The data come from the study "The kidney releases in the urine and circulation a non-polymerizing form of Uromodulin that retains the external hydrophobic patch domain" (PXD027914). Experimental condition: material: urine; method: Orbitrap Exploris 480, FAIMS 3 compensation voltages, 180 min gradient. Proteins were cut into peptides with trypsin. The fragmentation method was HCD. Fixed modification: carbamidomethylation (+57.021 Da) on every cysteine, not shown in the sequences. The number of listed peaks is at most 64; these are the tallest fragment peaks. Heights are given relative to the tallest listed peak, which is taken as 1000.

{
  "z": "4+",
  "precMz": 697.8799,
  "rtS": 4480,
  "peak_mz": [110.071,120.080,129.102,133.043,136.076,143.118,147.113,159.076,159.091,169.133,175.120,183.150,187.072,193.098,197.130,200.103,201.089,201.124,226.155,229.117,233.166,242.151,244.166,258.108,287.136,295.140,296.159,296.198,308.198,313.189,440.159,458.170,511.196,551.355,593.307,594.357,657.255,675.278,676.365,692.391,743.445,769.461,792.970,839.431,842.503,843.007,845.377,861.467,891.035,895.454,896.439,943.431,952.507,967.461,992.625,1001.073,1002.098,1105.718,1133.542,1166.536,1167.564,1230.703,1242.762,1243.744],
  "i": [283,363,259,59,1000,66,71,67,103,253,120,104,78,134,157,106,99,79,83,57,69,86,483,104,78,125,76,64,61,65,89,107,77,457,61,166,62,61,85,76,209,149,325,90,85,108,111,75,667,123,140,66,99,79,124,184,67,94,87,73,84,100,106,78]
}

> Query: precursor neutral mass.
That works out to 2787.490 Da: (m/z − 1.00728) × 4.

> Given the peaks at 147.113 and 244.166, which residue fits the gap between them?
The match is proline (P): gap 97.053, residue mass 97.053.

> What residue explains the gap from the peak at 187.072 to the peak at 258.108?
For a gap of 71.036, the match is alanine (A), with residue mass 71.037.

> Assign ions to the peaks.
136.076 (immonium Y); 891.035 (y16(2+)); 244.166 (y2); 551.355 (y5); 792.970 (y14(2+)); 110.071 (immonium H); 129.102 (y1-H2O); 169.133 (internal PV-CO); 743.445 (y13(2+)); 1001.073 (y18(2+)); 594.357 (y16(3+)); 197.130 (internal PV); 992.625 (y9); 845.377 (b9); 843.007 (y15(2+) isotope); 458.170 (b5-H2O); 1242.762 (y11); 200.103 (internal AQ); 258.108 (b3); 159.091 (immonium W); 1105.718 (y10); 242.151 (internal QL); 842.503 (y15(2+)); 226.155 (y2-H2O); 187.072 (b2); 287.136 (internal SAQ); 147.113 (y1); 159.076 (a2); 313.189 (internal AQL); 296.198 (internal PVV); 675.278 (b7); 308.198 (internal PPL)

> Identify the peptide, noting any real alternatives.
EGAMSAQLGYPVVGWHIANKKPPLPK - firm